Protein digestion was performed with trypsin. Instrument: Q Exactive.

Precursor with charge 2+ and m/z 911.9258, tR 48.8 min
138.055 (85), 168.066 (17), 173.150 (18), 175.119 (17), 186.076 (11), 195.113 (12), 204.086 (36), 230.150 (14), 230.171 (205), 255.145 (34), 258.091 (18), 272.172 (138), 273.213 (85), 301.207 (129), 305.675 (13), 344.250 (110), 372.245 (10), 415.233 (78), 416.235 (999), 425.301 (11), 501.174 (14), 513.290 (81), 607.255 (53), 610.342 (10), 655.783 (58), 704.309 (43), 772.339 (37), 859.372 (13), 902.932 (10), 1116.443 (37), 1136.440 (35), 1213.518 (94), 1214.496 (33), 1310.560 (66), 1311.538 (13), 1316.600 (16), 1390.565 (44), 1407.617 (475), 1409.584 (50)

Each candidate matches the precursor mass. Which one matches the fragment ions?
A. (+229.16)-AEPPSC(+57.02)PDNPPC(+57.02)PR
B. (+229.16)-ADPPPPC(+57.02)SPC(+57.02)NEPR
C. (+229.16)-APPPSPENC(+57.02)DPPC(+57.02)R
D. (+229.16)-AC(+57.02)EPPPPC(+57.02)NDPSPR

B
A count of matched b and y ions gives 3 for A, 15 for B, 2 for C and 3 for D.

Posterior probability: 99%
Peak annotations:
175.119: y1
272.172: y2
772.339: y6
859.372: y7
1116.443: y9
1213.518: y10
607.255: y10++
1310.560: y11
655.783: y11++
1407.617: y12
704.309: y12++
301.207: b1
416.235: b2
513.290: b3
610.342: b4
255.145: y2-NH3
273.213: a1
195.113: PP internal
258.091: PC(+57.02) internal
501.174: PC(+57.02)NE internal
230.171: cleaved tag